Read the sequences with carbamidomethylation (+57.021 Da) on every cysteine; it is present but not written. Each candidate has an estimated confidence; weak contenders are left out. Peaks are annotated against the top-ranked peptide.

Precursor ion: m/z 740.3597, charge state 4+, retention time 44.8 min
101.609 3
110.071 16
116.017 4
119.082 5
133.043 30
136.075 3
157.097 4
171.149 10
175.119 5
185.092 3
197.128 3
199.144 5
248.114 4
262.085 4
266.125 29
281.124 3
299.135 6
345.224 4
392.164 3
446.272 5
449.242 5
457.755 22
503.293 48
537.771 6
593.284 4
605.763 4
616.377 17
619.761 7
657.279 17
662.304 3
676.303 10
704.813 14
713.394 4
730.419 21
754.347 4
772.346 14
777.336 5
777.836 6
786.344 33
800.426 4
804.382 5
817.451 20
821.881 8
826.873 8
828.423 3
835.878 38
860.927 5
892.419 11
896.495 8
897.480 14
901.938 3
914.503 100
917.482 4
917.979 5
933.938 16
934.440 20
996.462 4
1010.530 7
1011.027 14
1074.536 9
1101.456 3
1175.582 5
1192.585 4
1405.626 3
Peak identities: {"y1": 175.12, "y3": 345.22, "y4": 446.27, "y5": 503.29, "y6": 616.38, "y7": 730.42, "y8": 817.45, "y9": 914.50, "y9^2": 457.76, "y10": 1074.54, "y10^2": 537.77, "y11": 1175.58, "b3": 266.13, "b6": 657.28, "b9": 1101.46, "b10^2": 619.76, "b11^2": 676.30, "b12^2": 704.81, "b13^2": 786.34, "b14^2": 835.88, "b15^2": 892.42, "y7-NH3": 713.39, "y8-NH3": 800.43, "y9-H2O": 896.50, "y9-NH3": 897.48, "y9-NH3^2": 449.24, "b3-H2O": 248.11, "b6-CH4SO": 593.28, "b13-H2O^2": 777.34, "b13-NH3^2": 777.84, "b14-H2O^2": 826.87, "b16-H2O^2": 933.94, "b16-NH3^2": 934.44, "int PS-CO": 157.10, "int PS": 185.09, "int TC": 262.09, "int PSN-H2O": 281.12, "int PSN": 299.14, "int PFM(ox)": 392.16, "immonium H": 110.07, "immonium C(cam)": 133.04, "immonium Y": 136.08}
Matches:
1. AGHPFM(ox)W(ox)NQHLGYVLTCPSNLGTGLR: 70%
2. other: 30%
Measured neutral mass: 2957.410 Da

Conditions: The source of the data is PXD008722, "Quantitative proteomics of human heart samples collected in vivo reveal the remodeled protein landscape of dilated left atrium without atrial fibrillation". Source species: Homo sapiens. Recorded for this sample: material: right atrium biopsy; clinical group: mitral valve regurgitation; fraction: 6. Peptides were produced with trypsin as the protease. Spectra were acquired by HCD fragmentation; the instrument was Q Exactive.